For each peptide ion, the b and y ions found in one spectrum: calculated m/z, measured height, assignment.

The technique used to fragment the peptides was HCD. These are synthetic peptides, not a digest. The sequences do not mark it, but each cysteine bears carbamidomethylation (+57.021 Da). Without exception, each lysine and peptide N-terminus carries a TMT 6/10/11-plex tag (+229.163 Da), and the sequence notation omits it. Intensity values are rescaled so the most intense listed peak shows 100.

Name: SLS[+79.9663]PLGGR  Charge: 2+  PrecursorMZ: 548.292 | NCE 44
<pre>
* 499.299/100 y(5)
* 175.119/28 y(1)
* 317.202/24 b(1)
* 430.286/11 b(2)
* 289.162/8 y(3)
* 232.140/4 y(2)
* 402.246/2 y(4)
* 250.153/1 y(5)++
</pre>

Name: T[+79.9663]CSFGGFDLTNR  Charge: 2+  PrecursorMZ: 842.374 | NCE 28
<pre>
* 503.294/100 y(4)
* 411.184/38 b(1)
* 1273.563/33 y(11)
* 1181.454/32 b(8)
* 879.432/27 y(8)
* 175.119/18 y(1)
* 1026.500/18 y(9)
* 1113.532/13 y(10)
* 289.162/8 y(2)
* 390.210/8 y(3)
* 822.410/7 y(7)
* 571.215/6 b(2)
* 618.321/6 y(5)
* 658.247/5 b(3)
* 805.315/5 b(4)
* 862.337/5 b(5)
* 919.358/5 b(6)
* 1294.538/5 b(9)
* 765.389/4 y(6)
</pre>

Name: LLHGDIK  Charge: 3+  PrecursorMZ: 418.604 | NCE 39
<pre>
* 456.338/100 b(2)
* 343.254/79 b(1)
* 376.276/46 y(1)
* 489.360/35 y(2)
* 383.226/27 b(5)++
* 661.408/24 y(4)
* 297.202/19 b(3)++
* 604.387/10 y(3)
* 325.713/7 b(4)++
* 399.737/7 y(5)++
* 765.446/5 b(5)
* 593.397/3 b(3)
</pre>

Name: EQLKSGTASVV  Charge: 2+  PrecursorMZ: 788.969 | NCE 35
<pre>
* 680.895/100 b(9)++
* 637.379/46 b(8)++
* 601.861/36 b(7)++
* 730.430/30 b(10)++
* 359.213/20 b(1)
* 487.271/13 b(2)
* 522.826/10 b(5)++
* 551.337/10 b(6)++
* 600.355/8 b(3)
* 977.583/4 y(8)
* 1218.725/4 y(10)
* 217.155/3 y(2)
* 1090.667/3 y(9)
* 957.613/2 b(4)
* 1202.714/2 b(7)
* 1101.667/1 b(6)
* 1273.752/1 b(8)
</pre>

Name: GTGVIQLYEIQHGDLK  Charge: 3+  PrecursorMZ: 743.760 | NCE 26
<pre>
* 661.408/100 y(4)
* 798.467/77 y(5)
* 399.737/69 y(5)++
* 784.935/42 b(12)++
* 489.360/38 y(2)
* 898.556/35 b(7)
* 1190.662/35 b(9)
* 926.526/31 y(6)
* 520.309/27 y(7)++
* 870.960/27 b(14)++
* 376.276/23 y(1)
* 657.413/23 b(5)
* 1431.804/23 b(11)
* 927.502/19 b(15)++
* 544.329/15 b(4)
* 604.387/15 y(3)
* 813.446/15 b(13)++
* 1061.619/15 b(8)
* 1303.746/15 b(10)
* 463.766/12 y(6)++
* 584.830/12 y(8)++
* 1039.610/12 y(7)
* 666.361/8 y(9)++
* 1168.652/8 y(8)
* 1331.716/8 y(9)
* 722.904/4 y(10)++
* 921.520/4 y(14)++
</pre>

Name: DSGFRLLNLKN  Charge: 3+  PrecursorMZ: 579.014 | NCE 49
<pre>
* 489.251/100 b(3)
* 345.197/64 b(1)
* 636.319/37 b(4)
* 432.229/29 b(2)
* 490.319/25 y(2)
* 396.714/23 b(5)++
* 603.403/13 y(3)
* 717.446/11 y(4)
* 566.819/10 b(8)++
* 133.061/7 y(1)
* 830.530/5 y(5)
* 453.256/3 b(6)++
* 509.798/3 b(7)++
* 623.361/3 b(9)++
* 792.420/2 b(5)
* 1132.631/2 b(8)
</pre>